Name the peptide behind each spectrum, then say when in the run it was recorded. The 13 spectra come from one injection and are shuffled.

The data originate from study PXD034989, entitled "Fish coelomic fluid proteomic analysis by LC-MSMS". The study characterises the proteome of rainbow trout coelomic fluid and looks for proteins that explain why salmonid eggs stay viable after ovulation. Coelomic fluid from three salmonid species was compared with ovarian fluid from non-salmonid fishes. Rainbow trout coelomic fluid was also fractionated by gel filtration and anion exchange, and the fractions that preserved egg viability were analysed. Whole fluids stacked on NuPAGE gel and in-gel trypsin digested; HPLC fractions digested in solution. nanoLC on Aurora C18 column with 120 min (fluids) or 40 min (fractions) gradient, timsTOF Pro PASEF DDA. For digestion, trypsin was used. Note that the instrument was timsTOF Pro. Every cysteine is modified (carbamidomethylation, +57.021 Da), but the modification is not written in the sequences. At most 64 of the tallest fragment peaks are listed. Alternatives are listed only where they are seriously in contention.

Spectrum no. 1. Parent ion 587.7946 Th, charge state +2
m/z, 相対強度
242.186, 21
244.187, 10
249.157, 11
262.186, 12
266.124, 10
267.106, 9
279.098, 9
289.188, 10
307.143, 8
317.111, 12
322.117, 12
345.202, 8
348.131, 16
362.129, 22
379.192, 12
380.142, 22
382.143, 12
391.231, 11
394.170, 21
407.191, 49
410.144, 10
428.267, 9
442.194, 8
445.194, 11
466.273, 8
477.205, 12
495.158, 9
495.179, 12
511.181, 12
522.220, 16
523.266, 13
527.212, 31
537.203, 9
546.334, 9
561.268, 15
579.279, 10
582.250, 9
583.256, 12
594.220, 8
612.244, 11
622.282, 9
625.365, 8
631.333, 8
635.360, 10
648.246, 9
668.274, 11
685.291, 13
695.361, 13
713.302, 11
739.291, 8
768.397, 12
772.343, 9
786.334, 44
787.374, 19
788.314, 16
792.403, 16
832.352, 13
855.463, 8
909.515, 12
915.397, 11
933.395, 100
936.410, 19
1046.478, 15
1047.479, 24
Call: KIFTYDMEK, very high
Fragment ions: 242.186 [b2], 380.142 [int. TYD], 407.191 [y3], 511.181 [int. TYDM], 522.220 [y4], 527.212 [int. FTYD], 579.279 [parent-NH3++], 635.360 [b5-H2O], 685.291 [y5], 768.397 [b6], 786.334 [y6], 915.397 [y7-H2O], 933.395 [y7], 1046.478 [y8]
Eluted at 31.0 min

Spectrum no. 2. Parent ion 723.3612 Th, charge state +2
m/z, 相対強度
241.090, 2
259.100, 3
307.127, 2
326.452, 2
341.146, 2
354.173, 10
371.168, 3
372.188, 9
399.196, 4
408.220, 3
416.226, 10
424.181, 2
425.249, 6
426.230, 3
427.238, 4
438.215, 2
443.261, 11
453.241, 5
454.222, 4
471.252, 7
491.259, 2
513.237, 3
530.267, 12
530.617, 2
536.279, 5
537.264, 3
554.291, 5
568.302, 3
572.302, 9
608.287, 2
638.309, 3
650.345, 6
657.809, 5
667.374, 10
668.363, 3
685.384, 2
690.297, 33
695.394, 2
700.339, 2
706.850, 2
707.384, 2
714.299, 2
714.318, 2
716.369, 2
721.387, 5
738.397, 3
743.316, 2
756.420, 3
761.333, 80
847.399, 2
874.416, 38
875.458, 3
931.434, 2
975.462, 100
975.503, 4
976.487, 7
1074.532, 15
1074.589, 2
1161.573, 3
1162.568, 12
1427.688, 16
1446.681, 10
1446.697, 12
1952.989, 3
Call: LGNSVTIACNPGSR, very high
Fragment ions: 354.173 [b4-H2O], 372.188 [b4], 399.196 [y4-NH3], 416.226 [y4], 443.261 [a5], 453.241 [b5-H2O], 454.222 [b5-NH3], 471.252 [b5], 513.237 [y5-NH3], 530.267 [y5], 554.291 [b6-H2O], 572.302 [b6], 638.309 [y12++], 657.809 [y13-H2O++], 667.374 [b7-H2O], 668.363 [b7-NH3], 685.384 [b7], 690.297 [y6], 743.316 [y7-H2O], 756.420 [b8], 761.333 [y7], 874.416 [y8], 975.462 [y9], 1074.532 [y10], 1161.573 [y11]
Eluted at 30.4 min

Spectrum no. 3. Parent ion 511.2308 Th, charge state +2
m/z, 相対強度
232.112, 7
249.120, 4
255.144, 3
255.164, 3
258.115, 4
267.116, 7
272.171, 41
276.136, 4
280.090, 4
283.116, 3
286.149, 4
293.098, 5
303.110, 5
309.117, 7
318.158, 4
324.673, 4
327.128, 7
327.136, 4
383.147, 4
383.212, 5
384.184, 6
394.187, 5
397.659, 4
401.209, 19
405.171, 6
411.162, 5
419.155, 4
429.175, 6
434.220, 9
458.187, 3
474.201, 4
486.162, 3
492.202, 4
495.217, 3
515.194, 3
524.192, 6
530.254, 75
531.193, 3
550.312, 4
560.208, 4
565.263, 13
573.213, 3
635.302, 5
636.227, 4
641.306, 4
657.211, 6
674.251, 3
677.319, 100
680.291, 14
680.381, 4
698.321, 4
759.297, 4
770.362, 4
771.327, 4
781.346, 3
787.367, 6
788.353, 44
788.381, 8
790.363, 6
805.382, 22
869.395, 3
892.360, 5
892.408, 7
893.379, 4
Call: ESQFEEPR, very high
Fragment ions: 255.144 [y2-NH3], 272.171 [y2], 327.128 [b3-H2O], 384.184 [y3-NH3], 394.187 [y6-H2O++], 401.209 [y3], 405.171 [int. QFE], 474.201 [b4-H2O], 492.202 [b4], 530.254 [y4], 677.319 [y5], 787.367 [y6-H2O], 788.353 [y6-NH3], 805.382 [y6], 892.408 [y7]
Eluted at 14.2 min

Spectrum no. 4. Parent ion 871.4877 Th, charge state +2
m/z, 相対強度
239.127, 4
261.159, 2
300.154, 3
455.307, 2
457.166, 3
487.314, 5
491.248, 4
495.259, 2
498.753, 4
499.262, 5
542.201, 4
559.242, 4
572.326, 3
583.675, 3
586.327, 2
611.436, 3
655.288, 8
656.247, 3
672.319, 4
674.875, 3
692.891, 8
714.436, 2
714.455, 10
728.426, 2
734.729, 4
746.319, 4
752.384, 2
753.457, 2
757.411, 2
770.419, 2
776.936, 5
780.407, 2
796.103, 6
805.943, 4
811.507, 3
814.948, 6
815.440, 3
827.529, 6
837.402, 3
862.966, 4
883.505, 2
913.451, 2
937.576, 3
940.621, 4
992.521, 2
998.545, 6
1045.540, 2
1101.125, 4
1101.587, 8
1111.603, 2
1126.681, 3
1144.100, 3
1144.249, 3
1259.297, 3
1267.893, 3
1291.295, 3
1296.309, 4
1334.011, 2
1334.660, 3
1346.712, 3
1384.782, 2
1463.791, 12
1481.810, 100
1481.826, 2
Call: LFPEEGELINILNIK, very high
Fragment ions: 261.159 [b2], 692.891 [y12++], 714.455 [y6], 805.943 [y14-H2O++], 814.948 [y14++], 827.529 [y7], 862.966 [parent-NH3++], 940.621 [y8], 1126.681 [y10], 1384.782 [y12], 1463.791 [y13-H2O], 1481.826 [y13]
Eluted at 95.0 min

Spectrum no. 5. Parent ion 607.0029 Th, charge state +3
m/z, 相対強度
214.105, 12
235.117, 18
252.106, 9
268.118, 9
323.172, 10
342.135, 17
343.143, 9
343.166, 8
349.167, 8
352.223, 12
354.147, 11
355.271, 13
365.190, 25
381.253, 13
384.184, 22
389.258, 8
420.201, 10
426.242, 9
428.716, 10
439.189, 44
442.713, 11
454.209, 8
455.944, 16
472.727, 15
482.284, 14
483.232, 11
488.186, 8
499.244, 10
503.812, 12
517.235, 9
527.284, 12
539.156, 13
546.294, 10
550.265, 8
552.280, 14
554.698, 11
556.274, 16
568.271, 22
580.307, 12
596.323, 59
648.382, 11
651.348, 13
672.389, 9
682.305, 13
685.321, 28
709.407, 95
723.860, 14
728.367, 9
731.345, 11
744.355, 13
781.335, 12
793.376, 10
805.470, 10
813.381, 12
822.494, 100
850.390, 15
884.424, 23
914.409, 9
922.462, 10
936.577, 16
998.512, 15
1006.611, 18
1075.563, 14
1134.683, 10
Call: KGESPWQALILNHLGR, very high
Fragment ions: 252.106 [int. NH], 343.166 [b6++], 365.190 [int. LNH], 384.184 [b4-H2O], 442.713 [b8++], 482.284 [y4], 483.232 [int. PWQA], 499.244 [b5], 503.812 [y9++], 596.323 [y5], 685.321 [b6], 709.407 [y6], 805.470 [y7-NH3], 813.381 [b7], 822.494 [y7], 884.424 [b8], 1006.611 [y9], 1134.683 [y10]
Eluted at 72.3 min

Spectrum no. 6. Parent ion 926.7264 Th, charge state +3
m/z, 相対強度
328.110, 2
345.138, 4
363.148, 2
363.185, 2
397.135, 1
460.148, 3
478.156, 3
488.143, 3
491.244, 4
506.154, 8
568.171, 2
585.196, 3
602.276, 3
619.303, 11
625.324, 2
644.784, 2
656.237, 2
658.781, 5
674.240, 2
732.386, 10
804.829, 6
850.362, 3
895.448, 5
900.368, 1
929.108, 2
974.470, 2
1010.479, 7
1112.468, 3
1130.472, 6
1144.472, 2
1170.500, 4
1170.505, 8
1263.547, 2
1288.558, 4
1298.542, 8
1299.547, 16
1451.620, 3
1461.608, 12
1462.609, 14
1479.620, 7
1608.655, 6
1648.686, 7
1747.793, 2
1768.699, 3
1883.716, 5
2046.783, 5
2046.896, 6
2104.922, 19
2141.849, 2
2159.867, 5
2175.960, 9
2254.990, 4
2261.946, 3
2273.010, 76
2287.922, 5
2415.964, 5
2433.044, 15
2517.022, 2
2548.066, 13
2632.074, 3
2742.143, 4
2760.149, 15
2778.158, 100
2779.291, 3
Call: ETDCPAGGDKVWYECDYLQQTDK, very high
Fragment ions: 328.110 [b3-H2O], 345.138 [int. QTD], 363.185 [y3], 478.156 [a4], 488.143 [b4-H2O], 491.244 [y4], 506.154 [b4], 568.171 [int. YECD], 585.196 [b5-H2O], 602.276 [y5-NH3], 619.303 [y5], 656.237 [b6-H2O], 658.781 [b12++], 674.240 [b6], 732.386 [y6], 804.829 [b14++], 895.448 [y7], 1010.479 [y8], 1112.468 [b11-H2O], 1130.472 [b11], 1144.472 [b19++], 1170.505 [y9], 1298.542 [b12-H2O], 1299.547 [y10], 1451.620 [a13], 1461.608 [b13-H2O], 1462.609 [y11], 1479.620 [b13], 1608.655 [b14], 1648.686 [y12], 1768.699 [b15], 1883.716 [b16], 2046.783 [b17], 2104.922 [y17], 2141.849 [b18-H2O], 2159.867 [b18], 2175.960 [y18], 2254.990 [y19-H2O], 2273.010 [y19], 2287.922 [b19], 2415.964 [b20], 2433.044 [y20], 2517.022 [b21], 2548.066 [y21], 2632.074 [b22], 2778.158 [parent]
Eluted at 59.0 min

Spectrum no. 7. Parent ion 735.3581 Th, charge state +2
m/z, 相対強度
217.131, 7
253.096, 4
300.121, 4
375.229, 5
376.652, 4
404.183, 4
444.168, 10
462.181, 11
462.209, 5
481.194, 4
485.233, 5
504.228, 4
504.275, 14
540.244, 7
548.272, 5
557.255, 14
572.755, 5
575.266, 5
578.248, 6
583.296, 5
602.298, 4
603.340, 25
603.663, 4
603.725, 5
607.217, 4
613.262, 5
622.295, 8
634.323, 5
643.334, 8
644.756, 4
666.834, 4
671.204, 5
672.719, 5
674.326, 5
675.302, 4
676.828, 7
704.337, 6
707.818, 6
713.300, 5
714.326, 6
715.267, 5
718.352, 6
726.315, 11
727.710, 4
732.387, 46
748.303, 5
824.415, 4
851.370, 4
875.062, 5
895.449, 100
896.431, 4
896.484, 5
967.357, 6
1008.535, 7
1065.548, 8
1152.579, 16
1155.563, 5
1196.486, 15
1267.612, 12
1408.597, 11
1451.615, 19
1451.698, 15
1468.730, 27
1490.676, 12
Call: TTDSGLYEVEISR, very high
Fragment ions: 300.121 [b3-H2O], 375.229 [y3], 444.168 [b5-H2O], 462.181 [b5], 504.275 [y4], 557.255 [b6-H2O], 575.266 [b6], 603.340 [y5], 732.387 [y6], 895.449 [y7], 1008.535 [y8], 1065.548 [y9], 1152.579 [y10], 1267.612 [y11]
Eluted at 48.8 min

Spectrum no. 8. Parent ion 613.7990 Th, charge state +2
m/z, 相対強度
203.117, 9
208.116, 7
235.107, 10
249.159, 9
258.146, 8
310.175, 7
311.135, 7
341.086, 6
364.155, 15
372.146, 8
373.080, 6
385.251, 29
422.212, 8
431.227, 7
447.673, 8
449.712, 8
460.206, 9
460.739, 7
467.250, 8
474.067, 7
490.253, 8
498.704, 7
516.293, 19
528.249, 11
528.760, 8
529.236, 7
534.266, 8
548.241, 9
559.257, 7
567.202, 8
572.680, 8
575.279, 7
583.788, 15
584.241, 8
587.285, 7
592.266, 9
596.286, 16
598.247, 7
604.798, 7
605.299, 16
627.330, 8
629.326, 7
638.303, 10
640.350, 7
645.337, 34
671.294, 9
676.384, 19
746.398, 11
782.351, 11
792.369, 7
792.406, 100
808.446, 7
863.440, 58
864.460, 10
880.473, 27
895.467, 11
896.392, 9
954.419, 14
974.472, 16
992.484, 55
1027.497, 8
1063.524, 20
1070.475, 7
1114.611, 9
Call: YAEAFEMLPR, very high
Fragment ions: 235.107 [b2], 364.155 [b3], 385.251 [y3], 516.293 [y4], 604.798 [parent-H2O++], 627.330 [y5-H2O], 645.337 [y5], 792.406 [y6], 863.440 [y7], 974.472 [y8-H2O], 992.484 [y8], 1063.524 [y9]
Eluted at 62.0 min

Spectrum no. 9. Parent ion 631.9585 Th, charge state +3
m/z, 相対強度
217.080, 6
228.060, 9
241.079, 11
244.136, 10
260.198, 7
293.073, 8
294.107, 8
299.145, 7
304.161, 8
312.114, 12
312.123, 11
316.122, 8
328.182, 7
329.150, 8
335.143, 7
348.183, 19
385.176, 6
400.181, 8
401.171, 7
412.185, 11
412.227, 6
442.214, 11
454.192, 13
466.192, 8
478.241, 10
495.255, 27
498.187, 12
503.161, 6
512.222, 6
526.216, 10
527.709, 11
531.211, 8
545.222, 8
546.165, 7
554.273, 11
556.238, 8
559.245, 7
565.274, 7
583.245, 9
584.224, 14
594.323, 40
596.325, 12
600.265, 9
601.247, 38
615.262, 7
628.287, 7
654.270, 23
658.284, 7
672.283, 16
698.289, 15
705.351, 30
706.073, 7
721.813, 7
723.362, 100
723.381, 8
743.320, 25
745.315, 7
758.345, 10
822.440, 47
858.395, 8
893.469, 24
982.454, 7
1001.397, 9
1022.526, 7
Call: EDVQEAAEEAVEVFNSK, very high
Fragment ions: 217.080 [a2], 348.183 [y3], 400.181 [int. QEAA], 454.192 [b4-H2O], 495.255 [y4], 583.245 [b5-H2O], 584.224 [b5-NH3], 594.323 [y5], 601.247 [b5], 654.270 [b6-H2O], 672.283 [b6], 705.351 [y6-H2O], 723.362 [y6], 743.320 [b7], 822.440 [y7], 893.469 [y8], 1001.397 [b9], 1022.526 [y9]
Eluted at 81.8 min

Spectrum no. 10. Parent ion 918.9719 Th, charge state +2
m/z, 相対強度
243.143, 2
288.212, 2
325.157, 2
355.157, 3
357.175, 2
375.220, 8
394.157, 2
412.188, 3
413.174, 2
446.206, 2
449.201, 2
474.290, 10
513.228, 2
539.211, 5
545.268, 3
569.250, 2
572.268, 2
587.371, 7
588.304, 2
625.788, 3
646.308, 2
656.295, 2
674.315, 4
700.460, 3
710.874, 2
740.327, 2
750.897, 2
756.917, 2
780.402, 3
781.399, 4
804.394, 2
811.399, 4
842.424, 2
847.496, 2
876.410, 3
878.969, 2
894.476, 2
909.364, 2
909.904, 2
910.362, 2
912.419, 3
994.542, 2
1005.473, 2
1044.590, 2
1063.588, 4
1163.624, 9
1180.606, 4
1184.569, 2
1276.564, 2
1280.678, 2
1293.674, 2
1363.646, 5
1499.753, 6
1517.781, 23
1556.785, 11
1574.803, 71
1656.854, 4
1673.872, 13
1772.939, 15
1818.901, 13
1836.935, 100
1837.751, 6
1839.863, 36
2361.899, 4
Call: YVGPQETTNM[Oxidation]LIVDIK, very high
Fragment ions: 355.157 [int. PQE], 375.220 [y3], 474.290 [y4], 545.268 [b5], 587.371 [y5], 656.295 [b6-H2O], 674.315 [b6], 700.460 [y6], 710.874 [y12++], 750.897 [y13-NH3++], 847.496 [y7], 876.410 [b8], 1044.590 [y9-H2O], 1163.624 [y10], 1363.646 [b12], 1499.753 [y13-H2O], 1517.781 [y13], 1556.785 [y14-H2O], 1574.803 [y14], 1656.854 [y15-NH3], 1673.872 [y15], 1836.935 [parent]
Eluted at 67.6 min

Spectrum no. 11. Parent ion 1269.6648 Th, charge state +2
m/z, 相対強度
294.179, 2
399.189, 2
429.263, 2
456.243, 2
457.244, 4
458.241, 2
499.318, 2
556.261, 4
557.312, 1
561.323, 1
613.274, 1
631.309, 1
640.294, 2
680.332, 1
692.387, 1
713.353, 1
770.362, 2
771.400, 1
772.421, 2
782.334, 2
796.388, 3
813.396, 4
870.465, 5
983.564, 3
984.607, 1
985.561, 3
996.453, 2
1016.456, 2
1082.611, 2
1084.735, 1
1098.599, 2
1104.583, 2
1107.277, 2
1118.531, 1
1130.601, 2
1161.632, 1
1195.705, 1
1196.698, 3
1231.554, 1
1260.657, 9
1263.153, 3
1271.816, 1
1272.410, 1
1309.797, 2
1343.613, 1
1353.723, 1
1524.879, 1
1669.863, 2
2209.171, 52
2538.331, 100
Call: DTLPEGSIDSNTILVLVNTVYFK, very high
Fragment ions: 294.179 [y2], 457.244 [y3], 556.261 [b5], 613.274 [b6], 771.400 [y6], 813.396 [b8], 870.465 [y7], 983.564 [y8], 1082.611 [y9], 1161.632 [y21++], 1195.705 [y10], 1260.657 [parent-H2O++], 1343.613 [b13], 2209.171 [y20], 2538.331 [parent]
Eluted at 99.3 min

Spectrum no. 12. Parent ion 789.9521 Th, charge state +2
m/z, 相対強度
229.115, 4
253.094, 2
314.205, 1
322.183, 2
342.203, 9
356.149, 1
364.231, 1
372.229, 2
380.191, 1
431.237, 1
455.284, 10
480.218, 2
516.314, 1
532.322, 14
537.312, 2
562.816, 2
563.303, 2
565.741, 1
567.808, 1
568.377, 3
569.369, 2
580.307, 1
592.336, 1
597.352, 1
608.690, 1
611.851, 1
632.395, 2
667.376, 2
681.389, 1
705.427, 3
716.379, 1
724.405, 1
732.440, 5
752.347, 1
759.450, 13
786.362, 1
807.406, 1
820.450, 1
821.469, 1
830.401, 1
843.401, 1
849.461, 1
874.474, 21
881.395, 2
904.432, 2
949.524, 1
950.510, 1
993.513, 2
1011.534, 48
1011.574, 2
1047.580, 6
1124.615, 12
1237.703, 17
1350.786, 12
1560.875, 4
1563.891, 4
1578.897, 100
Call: DLLLIHDQVPLFR, very high
Fragment ions: 229.115 [b2], 253.094 [int. HD], 314.205 [a3], 322.183 [y2], 342.203 [b3], 364.231 [int. LIH], 455.284 [b4], 480.218 [int. HDQV], 532.322 [y4], 562.816 [y9++], 568.377 [b5], 667.376 [y11-NH3++], 705.427 [b6], 732.440 [y12++], 759.450 [y6], 820.450 [b7], 874.474 [y7], 993.513 [y8-H2O], 1011.534 [y8], 1047.580 [b9], 1124.615 [y9], 1237.703 [y10], 1350.786 [y11], 1578.897 [parent]
Eluted at 82.6 min

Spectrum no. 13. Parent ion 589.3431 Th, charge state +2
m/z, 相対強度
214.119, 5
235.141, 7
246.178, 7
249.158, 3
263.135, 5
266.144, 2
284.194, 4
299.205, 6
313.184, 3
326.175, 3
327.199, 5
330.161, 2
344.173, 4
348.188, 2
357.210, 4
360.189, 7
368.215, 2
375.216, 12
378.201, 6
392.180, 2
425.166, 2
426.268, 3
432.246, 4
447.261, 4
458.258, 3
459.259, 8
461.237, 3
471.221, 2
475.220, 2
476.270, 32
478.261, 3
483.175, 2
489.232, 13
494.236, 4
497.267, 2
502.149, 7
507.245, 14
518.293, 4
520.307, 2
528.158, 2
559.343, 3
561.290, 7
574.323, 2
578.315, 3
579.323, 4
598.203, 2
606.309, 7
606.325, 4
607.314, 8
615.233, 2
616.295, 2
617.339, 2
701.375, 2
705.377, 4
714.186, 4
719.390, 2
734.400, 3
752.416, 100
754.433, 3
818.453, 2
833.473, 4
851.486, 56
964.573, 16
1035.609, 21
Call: AAALVYLTEVK, very high
Fragment ions: 214.119 [b3], 246.178 [y2], 284.194 [int. ALV], 299.205 [a4], 327.199 [b4], 357.210 [y3-H2O], 360.189 [int. YLT-H2O], 375.216 [y3], 378.201 [int. YLT], 426.268 [b5], 447.261 [int. ALVY], 458.258 [y4-H2O], 476.270 [y4], 507.245 [int. YLTE], 734.400 [y6-H2O], 752.416 [y6], 833.473 [y7-H2O], 851.486 [y7], 964.573 [y8], 1035.609 [y9]
Eluted at 61.6 min